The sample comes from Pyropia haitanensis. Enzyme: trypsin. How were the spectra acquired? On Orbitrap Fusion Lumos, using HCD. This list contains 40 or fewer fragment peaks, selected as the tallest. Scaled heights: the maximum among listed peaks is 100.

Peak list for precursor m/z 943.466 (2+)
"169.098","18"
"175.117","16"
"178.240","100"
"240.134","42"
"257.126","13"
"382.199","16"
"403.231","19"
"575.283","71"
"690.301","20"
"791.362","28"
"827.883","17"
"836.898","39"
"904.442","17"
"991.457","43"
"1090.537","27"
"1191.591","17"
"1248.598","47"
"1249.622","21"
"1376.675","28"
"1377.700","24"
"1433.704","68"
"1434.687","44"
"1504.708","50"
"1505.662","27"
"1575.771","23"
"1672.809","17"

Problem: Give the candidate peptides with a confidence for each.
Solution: AAAPAAGGAGTVSLTN(deam)GDLDR (prob. 99%)

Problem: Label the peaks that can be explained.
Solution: int(AP) (169.10) | y1 (175.12) | int(AAP) (240.13) | int(AAGG) (257.13) | y3 (403.23) | y5 (575.28) | y6 (690.30) | y7 (791.36) | y18++ (836.90) | y8 (904.44) | y9 (991.46) | y10 (1090.54) | y11 (1191.59) | y12 (1248.60) | y14 (1376.68) | y15 (1433.70) | y16 (1504.71) | y17 (1575.77) | y18 (1672.81)

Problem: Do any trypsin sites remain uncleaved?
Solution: None present.